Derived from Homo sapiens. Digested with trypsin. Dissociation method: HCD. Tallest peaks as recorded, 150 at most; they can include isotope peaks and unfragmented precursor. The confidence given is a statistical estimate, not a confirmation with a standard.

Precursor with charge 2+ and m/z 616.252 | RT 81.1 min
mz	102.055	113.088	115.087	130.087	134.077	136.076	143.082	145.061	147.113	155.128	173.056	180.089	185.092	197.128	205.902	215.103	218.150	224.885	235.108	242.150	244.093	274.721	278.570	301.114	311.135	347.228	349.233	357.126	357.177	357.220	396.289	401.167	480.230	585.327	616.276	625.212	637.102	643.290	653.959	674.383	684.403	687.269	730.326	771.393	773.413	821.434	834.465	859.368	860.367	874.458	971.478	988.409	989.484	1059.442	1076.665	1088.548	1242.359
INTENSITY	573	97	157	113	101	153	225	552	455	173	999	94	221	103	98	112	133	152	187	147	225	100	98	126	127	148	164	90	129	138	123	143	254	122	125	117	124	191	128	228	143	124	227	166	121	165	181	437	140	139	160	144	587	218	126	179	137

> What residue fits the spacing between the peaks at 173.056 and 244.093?
Between the peaks lies a gap of 71.037, matching alanine (A), for which the residue mass is 71.037.

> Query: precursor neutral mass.
Applying (m/z − 1.00728) × 2 yields 1230.489 Da.

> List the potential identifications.
[+43.0058]-EAEESYMMAK, probability 0.99

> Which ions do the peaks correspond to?
b1+ 173.056, imm(E) 102.055, a1+ 145.061, y1+ 147.113, y7+ 859.368, y4+ 480.230, y6+ 730.326, b2+ 244.093, y9+ 1059.442, y5+ 643.290, imm(Y) 136.076, y8+ 988.409, y7+ M+1 860.367, y2+ 218.150, y1-NH3+ 130.087

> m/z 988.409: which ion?
What appears at m/z 988.409 is y8+, namely the last 8 residues (EESYMMAK), charge 1+.

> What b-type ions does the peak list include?
b1 and b2.

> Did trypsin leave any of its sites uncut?
Zero missed sites.

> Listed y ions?
y1, y2, y4, y5, y6, y7, y8 and y9.